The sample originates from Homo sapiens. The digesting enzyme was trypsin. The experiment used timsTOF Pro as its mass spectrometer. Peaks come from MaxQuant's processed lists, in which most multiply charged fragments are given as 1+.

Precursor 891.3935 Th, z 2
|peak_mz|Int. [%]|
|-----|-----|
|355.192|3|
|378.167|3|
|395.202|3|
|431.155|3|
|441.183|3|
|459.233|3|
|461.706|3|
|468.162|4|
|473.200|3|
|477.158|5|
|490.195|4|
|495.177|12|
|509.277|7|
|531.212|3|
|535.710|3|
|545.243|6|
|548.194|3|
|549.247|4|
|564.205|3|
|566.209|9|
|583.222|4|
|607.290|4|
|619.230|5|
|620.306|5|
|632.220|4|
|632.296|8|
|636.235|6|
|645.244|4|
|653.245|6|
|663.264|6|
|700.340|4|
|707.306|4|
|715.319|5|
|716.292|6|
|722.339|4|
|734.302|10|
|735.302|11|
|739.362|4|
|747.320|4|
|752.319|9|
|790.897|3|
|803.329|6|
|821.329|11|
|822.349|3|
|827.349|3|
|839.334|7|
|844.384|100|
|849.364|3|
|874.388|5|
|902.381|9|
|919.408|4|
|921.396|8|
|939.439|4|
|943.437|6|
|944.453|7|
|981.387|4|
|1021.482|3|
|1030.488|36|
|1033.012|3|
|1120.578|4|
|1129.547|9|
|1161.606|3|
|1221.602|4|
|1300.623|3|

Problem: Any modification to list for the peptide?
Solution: Yes, the following: deamidation on N4.

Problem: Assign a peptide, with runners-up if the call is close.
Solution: TDYN[Deamidated]ASVSVPDSSGPER, probability 98%

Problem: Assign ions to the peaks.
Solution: 844.38 (y8); 1030.49 (y10); 495.18 (b4); 821.33 (b8-18); 734.30 (b7-18); 566.21 (b5); 752.32 (b7); 1129.55 (y11); 632.30 (y6); 921.40 (b9-17); 839.33 (b8); 943.44 (y9); 653.25 (b6); 477.16 (b4-18); 747.32 (y7); 548.19 (b5-18); 827.35 (y8-17)

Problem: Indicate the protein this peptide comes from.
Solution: Heterogeneous nuclear ribonucleoprotein K (HNRNPK, P61978), residues 70 to 86.

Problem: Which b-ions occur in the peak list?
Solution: b4, b5, b6, b7 and b8.

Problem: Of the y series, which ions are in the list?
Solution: y6, y7, y8, y9, y10 and y11.

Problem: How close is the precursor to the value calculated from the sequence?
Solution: The theoretical m/z is 891.3949, which gives an error of -1.5 ppm.